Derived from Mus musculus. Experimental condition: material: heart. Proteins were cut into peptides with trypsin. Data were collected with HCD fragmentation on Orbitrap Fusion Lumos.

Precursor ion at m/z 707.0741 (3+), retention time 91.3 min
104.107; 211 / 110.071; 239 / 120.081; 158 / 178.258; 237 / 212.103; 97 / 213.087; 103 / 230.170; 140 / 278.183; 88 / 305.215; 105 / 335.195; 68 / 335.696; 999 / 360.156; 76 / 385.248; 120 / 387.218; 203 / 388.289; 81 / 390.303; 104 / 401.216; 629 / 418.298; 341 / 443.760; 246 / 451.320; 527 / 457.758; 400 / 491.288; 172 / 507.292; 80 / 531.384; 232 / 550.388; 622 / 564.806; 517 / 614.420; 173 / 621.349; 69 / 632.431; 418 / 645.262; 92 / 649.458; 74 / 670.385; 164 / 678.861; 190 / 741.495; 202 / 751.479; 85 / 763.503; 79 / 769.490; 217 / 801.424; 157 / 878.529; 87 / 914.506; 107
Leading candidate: (+304.21)-LHN(+0.98)MIVDLDNVVK(+304.21)
Reliability: almost certain, 99%
Elemental formula: C82[13C]14H161N19[15N]4O27S; Calculated mass: 2118.2004 Da; Precursor mass error: +0.0 ppm; Cleavages seen: 12 of 12; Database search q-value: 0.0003; Source protein: MICOS complex subunit Mic60 (Immt, Q8CAQ8); Protein positions: 330-342
Fragment assignments:
104.107; 211 <unassigned> / 110.071; 239 <immonium H> / 120.081; 158 <unassigned> / 178.258; 237 <unassigned> / 212.103; 97 <unassigned> / 213.087; 103 <unassigned> / 230.170; 140 <unassigned> / 278.183; 88 <b2²⁺> / 305.215; 105 <cleaved tag> / 335.195; 68 <unassigned> / 335.696; 999 <b3²⁺> / 360.156; 76 <internal N(+0.98)MI> / 385.248; 120 <unassigned> / 387.218; 203 <unassigned> / 388.289; 81 <unassigned> / 390.303; 104 <a1> / 401.216; 629 <b4²⁺> / 418.298; 341 <b1> / 443.760; 246 <unassigned> / 451.320; 527 <y1> / 457.758; 400 <b5²⁺> / 491.288; 172 <unassigned> / 507.292; 80 <b6²⁺> / 531.384; 232 <unassigned> / 550.388; 622 <y2> / 564.806; 517 <b7²⁺> / 614.420; 173 <unassigned> / 621.349; 69 <b8²⁺> / 632.431; 418 <y3-NH3> / 645.262; 92 <unassigned> / 649.458; 74 <y3> / 670.385; 164 <b3> / 678.861; 190 <b9²⁺> / 741.495; 202 <unassigned> / 751.479; 85 <unassigned> / 763.503; 79 <y4> / 769.490; 217 <unassigned> / 801.424; 157 <b4> / 878.529; 87 <y5> / 914.506; 107 <b5>